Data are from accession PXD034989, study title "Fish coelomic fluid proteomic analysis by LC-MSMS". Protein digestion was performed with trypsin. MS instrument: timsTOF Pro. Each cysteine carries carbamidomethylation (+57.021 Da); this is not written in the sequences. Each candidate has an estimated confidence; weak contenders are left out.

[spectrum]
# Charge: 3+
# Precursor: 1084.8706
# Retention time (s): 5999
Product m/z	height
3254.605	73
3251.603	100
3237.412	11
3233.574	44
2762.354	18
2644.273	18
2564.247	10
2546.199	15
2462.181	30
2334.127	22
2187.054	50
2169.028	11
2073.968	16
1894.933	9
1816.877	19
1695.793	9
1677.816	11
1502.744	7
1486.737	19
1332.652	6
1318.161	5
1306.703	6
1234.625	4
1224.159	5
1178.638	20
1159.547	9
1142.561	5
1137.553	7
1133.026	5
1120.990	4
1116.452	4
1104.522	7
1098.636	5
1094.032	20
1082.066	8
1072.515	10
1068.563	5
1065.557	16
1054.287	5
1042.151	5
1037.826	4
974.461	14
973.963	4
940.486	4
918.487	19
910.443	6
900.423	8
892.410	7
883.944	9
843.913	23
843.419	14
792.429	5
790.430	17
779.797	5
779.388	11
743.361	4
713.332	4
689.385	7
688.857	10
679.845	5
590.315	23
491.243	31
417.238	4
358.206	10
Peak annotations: 358.206 (y3-H2O) | 491.243 (y4) | 590.315 (y5) | 679.845 (b12++) | 689.385 (y6) | 779.388 (b14++) | 790.430 (y7) | 843.419 (b15++) | 900.423 (b16-NH3++) | 918.487 (y8) | 1065.557 (y9) | 1094.032 (b19++) | 1178.638 (y10) | 1306.703 (y11) | 1486.737 (b13) | 1502.744 (b26++) | 1677.816 (y14-NH3) | 1816.877 (b16) | 2073.968 (b18) | 2169.028 (b19-H2O) | 2187.054 (b19) | 2334.127 (b20) | 2462.181 (b21) | 2546.199 (b22-NH3) | 2644.273 (b23-H2O) | 3251.603 (precursor)
First choice: MQAQFKPLADDLQAQMEQLFQTVVDQTK at M+1 (90%)
Chemical formula: C142H227N37O46S2; Calculated monoisotopic mass: 3250.6002 Da; Explained intensity: 58%; Bonds covered: 14 of 27; Measured neutral mass: 3251.590 Da (M+1 peak)